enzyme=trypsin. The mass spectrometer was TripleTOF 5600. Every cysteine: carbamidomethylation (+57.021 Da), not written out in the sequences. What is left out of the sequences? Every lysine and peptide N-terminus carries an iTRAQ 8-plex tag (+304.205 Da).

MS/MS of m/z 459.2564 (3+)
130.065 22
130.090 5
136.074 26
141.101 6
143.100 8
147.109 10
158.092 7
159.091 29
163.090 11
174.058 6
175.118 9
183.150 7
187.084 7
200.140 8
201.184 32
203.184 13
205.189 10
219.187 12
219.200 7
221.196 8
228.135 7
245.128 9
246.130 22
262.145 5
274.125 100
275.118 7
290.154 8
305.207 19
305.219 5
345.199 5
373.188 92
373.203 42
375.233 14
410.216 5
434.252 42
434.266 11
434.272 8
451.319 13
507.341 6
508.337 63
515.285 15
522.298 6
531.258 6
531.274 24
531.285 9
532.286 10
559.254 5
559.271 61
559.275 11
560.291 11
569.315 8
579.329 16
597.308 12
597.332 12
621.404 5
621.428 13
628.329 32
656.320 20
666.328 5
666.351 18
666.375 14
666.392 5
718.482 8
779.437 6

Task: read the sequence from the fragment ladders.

Precursor neutral mass is 1374.747 Da (m/z 459.2564, charge state 3+).

y ions, from the C-terminus, starting at water plus a proton (19.018):
y1 175.118: +156.100 = R
y2 262.145: +87.027 = S
y3 375.233: +113.088 = L/I
y4 522.298: +147.065 = F
y5 579.329: +57.031 = G
y6 666.351: +87.022 = S
y7 779.437: +113.086 = L/I
Gap from the last y ion to MH+: 596.32 = possibly E + Y, after taking off the terminal +304.21 (order not shown)

Series: b; read from: N-terminus; start: a proton (1.007):
b1 434.252: +433.245 = E with the terminal +304.21
b2 597.308: +163.056 = Y

EYLSGFISR is the matched peptide, and its calculated mass is 1374.745 Da. Note that the steps do not separate L from I.

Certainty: 99%
Explained peaks: 434.252 b1, 136.074 immonium Y, 666.351 y6, 579.329 y5, 375.233 y3, 597.308 b2, 175.118 y1, 245.128 y2-NH3, 569.315 a2, 158.092 y1-NH3, 779.437 y7, 522.298 y4, 262.145 y2